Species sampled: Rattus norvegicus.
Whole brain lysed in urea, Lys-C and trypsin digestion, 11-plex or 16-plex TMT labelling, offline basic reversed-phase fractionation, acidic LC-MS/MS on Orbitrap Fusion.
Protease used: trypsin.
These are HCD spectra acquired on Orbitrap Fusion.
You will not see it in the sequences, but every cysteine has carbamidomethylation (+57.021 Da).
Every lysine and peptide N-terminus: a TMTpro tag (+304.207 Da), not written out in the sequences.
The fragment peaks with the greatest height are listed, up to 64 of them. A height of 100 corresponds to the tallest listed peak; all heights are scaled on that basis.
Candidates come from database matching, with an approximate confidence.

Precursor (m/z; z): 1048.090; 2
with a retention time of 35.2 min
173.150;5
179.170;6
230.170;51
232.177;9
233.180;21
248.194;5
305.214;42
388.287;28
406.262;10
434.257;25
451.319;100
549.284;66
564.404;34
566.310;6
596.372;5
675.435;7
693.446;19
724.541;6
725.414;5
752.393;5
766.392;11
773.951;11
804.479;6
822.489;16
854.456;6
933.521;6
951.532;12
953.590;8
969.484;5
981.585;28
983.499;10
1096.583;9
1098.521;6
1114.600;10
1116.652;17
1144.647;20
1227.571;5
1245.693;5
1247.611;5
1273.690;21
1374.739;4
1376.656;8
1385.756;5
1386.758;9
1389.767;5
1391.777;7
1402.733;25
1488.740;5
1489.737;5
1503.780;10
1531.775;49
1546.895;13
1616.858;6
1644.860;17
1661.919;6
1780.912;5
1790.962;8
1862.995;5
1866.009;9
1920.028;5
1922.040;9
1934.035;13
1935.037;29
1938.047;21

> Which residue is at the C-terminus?
Lysine (K)

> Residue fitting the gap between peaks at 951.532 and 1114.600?
A gap of 163.068 fits tyrosine (Y), residue mass 163.063.

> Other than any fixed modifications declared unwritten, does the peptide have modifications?
No, there is none to report.

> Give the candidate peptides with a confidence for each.
EDKYEEEIK, firm, 99%

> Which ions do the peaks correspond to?
305.214 = intact tag; 406.262 = a1; 434.257 = b1; 451.319 = y1; 549.284 = b2; 564.404 = y2; 596.372 = int. KY; 675.435 = y3-H2O; 693.446 = y3; 725.414 = int. KYE; 766.392 = b7^2; 773.951 = y7^2; 804.479 = y4-H2O; 822.489 = y4; 854.456 = int. KYEE; 933.521 = y5-H2O; 951.532 = y5; 953.590 = a3; 981.585 = b3; 1096.583 = y6-H2O; 1114.600 = y6; 1116.652 = a4; 1144.647 = b4; 1245.693 = a5; 1273.690 = b5; 1374.739 = a6; 1402.733 = b6; 1503.780 = a7; 1531.775 = b7; 1546.895 = y7; 1616.858 = a8; 1644.860 = b8; 1661.919 = y8

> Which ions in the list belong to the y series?
y1, y2, y3, y4, y5, y6, y7 and y8.

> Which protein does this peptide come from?
Tropomyosin beta chain (Tpm2, P58775), residues 218 to 226 (not unique: other genes encoding it, 5).